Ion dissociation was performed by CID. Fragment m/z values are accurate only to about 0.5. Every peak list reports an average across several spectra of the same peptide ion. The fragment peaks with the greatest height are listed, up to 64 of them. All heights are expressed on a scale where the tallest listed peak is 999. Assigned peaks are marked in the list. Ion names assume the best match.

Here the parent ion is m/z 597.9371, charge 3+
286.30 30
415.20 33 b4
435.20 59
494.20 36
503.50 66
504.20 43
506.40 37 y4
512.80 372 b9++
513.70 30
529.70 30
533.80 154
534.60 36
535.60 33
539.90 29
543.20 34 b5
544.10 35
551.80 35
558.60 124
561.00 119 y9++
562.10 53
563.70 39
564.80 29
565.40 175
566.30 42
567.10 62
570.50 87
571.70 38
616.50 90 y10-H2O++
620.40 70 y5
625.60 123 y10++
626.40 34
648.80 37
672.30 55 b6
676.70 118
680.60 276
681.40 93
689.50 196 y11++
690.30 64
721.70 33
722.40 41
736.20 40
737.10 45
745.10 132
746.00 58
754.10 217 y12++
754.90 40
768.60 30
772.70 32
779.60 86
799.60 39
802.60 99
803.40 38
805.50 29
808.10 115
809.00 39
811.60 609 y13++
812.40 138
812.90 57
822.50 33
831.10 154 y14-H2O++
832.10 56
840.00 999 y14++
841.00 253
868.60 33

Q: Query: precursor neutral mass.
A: 1790.789 Da, where the mass equals 3 times (m/z − 1.00728).

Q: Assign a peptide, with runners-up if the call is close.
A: LGDEQEDHTM(+15.99)NAFLR
Conf.: near certain, 99%